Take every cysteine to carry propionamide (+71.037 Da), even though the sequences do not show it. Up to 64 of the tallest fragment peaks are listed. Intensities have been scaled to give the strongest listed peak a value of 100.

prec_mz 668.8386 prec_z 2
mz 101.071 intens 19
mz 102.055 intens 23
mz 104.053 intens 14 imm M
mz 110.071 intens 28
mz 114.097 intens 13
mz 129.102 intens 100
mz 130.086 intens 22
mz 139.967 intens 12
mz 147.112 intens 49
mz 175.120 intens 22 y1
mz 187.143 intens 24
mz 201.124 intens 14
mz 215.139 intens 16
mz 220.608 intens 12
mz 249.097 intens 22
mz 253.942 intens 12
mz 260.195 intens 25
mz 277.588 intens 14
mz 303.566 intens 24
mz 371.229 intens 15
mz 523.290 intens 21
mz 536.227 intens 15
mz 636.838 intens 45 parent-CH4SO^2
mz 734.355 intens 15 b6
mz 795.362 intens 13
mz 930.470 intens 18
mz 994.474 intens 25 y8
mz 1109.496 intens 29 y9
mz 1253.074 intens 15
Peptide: KVDLM(+15.99)MNVNTR
Assignment confidence: 70%
Not ruled out: KVDLMM(+15.99)NVNTR (prob. 20%)
Localization is not certain.
Protein match: Hydroxysteroid dehydrogenase-like protein 2 (HSDL2, A4FUZ6)
Protein's organism: Bos taurus
Measured neutral mass: 1335.663 Da

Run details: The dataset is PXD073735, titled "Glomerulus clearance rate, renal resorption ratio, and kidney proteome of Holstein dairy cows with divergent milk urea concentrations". Sampled organism(s): Bos taurus. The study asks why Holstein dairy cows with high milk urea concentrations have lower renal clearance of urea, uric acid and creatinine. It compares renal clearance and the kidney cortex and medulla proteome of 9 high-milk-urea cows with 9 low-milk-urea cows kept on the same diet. The sample: strain: German Holstein; material: kidney cortex and medulla; medium: total mixed ration, 15% crude protein. Digestion: trypsin. Measurements were performed with Q Exactive HF as the instrument.